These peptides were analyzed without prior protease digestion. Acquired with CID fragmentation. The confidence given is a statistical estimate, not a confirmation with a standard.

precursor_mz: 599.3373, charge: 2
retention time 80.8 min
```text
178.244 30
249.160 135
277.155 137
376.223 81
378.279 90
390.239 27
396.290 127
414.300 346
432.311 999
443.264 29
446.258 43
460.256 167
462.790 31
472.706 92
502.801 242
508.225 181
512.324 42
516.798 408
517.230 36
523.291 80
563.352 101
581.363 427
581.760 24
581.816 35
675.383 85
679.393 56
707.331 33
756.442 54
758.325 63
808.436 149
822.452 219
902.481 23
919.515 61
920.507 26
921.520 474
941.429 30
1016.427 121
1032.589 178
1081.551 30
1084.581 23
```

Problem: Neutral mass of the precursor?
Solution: The calculation (m/z − 1.00728) × 2 returns 1196.660 Da.

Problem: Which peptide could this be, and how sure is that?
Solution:
  IYLERFPIF (99%)

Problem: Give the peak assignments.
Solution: 921.520 y7, 516.798 b8++, 822.452 b6, 1032.589 b8, 460.256 b7++, 808.436 y6, 277.155 b2, 249.160 a2, 675.383 b5, 376.223 y3, 523.291 y4, 679.393 y5, 390.239 b3, 902.481 b7-NH3, 1084.581 y8

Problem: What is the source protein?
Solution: U3 small nucleolar RNA-associated protein 18 homolog (UTP18, Q9Y5J1), residues 291 to 299.

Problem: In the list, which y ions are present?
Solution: y3, y4, y5, y6, y7 and y8.

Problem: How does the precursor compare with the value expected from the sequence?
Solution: Taking 599.3370 as the calculated m/z, the error equals +0.6 ppm.